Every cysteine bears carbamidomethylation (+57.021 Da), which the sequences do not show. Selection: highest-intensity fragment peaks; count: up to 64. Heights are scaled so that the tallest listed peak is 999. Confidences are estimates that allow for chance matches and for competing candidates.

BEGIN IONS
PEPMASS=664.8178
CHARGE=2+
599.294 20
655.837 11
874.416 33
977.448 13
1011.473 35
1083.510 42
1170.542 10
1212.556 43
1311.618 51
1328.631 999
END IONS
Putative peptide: HK(+86.04)DYPFHAEV (about even, 40%); something else (about even, 60%)
Peak labels: 874.42 = b6, 977.45 = y8, 1011.47 = b7, 1328.63 = prec

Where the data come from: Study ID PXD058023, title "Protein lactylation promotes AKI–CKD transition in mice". Biological source: Mus musculus. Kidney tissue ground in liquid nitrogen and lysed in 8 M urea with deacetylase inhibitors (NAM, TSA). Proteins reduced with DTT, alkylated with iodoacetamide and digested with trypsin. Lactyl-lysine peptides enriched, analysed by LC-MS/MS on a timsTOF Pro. Experimental condition: material: kidney. Protease: trypsin. The mass spectrometer was timsTOF Pro. Fragments with a clear isotope pattern were recalculated as singly charged ions.